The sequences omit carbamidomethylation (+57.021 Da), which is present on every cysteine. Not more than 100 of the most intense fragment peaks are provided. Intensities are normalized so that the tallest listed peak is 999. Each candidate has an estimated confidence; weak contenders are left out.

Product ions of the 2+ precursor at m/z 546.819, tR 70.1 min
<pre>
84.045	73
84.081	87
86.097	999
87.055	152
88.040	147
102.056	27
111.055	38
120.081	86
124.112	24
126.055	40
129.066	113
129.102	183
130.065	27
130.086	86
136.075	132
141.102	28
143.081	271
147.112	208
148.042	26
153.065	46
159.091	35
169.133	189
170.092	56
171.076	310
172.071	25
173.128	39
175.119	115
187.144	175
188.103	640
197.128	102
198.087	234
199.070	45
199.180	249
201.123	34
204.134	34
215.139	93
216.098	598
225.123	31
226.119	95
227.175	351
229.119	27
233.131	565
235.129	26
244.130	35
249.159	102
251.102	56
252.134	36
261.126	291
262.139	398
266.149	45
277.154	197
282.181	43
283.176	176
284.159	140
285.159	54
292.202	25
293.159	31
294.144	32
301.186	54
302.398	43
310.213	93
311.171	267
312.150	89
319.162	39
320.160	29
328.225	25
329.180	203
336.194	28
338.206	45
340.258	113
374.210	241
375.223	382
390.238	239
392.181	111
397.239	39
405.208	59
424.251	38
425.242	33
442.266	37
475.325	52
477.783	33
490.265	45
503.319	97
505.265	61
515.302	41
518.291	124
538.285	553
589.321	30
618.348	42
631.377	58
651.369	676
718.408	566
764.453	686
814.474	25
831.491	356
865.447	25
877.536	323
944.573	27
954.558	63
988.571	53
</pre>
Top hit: NTLIIYLDK, probability 99%
Theoretical neutral mass: 1091.6227 Da | Matched intensity: 70% | Cleavages seen: 7 of 8 | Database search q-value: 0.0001
Annotated peaks:
imm(K-NH3)	84.081
imm(L/I)	86.097
a1	87.055
imm(D)	88.040
y1-H2O	129.102
y1-NH3	130.086
imm(Y)	136.075
y1	147.112
internal TL-CO	187.144
a2	188.103
internal TL-H2O	197.128
b2-H2O	198.087
b2-NH3	199.070
internal LI-CO	199.180
internal LD-CO	201.123
internal TL	215.139
b2	216.098
internal LI	227.175
internal LD	229.119
y2-H2O	244.130
internal IY-CO	249.159
y2	262.139
internal IY	277.154
a3	301.186
internal TLI-H2O	310.213
b3-H2O	311.171
internal TLI	328.225
b3	329.180
internal LII	340.258
y3	375.223
internal IIY	390.238
internal YLD	392.181
b4-H2O	424.251
b4-NH3	425.242
b4	442.266
internal LIIY	503.319
internal IYLD	505.265
y4	538.285
y5	651.369
b6	718.408
y6	764.453
b7-NH3	814.474
b7	831.491
y7	877.536

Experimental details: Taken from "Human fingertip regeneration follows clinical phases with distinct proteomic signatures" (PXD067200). The sample derives from Homo sapiens. Sample details: material: wound fluid; clinical group: fingertip amputation wound; treatment: silicone finger cap. Digest: trypsin. Spectra from Q Exactive HF.